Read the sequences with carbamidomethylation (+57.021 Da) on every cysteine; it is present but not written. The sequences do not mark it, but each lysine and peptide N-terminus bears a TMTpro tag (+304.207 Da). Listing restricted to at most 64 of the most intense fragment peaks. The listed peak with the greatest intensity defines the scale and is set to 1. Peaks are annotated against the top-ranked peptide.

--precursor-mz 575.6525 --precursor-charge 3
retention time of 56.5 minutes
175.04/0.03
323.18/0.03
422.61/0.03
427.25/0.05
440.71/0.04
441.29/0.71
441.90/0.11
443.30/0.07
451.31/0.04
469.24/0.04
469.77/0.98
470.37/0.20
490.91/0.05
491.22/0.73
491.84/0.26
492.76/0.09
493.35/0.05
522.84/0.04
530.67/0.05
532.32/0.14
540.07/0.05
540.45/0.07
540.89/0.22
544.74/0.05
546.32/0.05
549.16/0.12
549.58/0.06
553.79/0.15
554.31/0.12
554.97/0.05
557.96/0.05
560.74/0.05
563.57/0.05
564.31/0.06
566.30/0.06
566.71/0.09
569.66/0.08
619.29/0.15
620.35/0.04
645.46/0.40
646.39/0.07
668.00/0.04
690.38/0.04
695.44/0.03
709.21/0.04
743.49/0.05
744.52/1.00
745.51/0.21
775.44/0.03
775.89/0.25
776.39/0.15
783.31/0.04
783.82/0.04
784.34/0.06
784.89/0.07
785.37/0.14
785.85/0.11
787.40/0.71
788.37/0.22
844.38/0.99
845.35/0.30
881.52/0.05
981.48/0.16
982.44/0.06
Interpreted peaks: [(175.04, "y1 +R"), (619.29, "y5"), (690.38, "y6 +A"), (787.40, "y7 +P"), (844.38, "y8 +G"), (981.48, "y9 +H"), (491.22, "y9^2"), (540.89, "y10^2 +V"), (532.32, "b3 +GAV"), (645.46, "b4 +L"), (744.52, "b5 +V"), (881.52, "b6 +H"), (441.29, "b6^2"), (469.77, "b7^2 +G"), (553.79, "b9^2 +PA"), (668.00, "b11^2 +PM"), (775.89, "b13^2 +TD"), (620.35, "y5 iso1"), (646.39, "b4 iso1"), (745.51, "b5 iso1"), (788.37, "y7 iso1"), (845.35, "y8 iso1"), (982.44, "y9 iso1")]
Candidate: GAVLVHGPAPMTDR
Posterior probability: 99%
Theoretical neutral mass: 1723.9364 Da | Matched intensity: 73% | Backbone bonds with an ion: 9 of 13 | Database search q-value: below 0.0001 | Protein's organism: Streptomyces formicae | Neutral mass: 1723.936 Da | Order not shown by the fragments: G1-V3, P10-M11, T12-D13

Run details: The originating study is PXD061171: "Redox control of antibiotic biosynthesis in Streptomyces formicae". This sample is of Streptomyces formicae origin. Sample conditions: material: whole-cell biomass; medium: SFM agar; time: 5 days growth. The protein sample was treated with trypsin for digestion. Instrument: Orbitrap Eclipse (fragmentation by CID). Expect fragment mass errors of up to 0.5 m/z.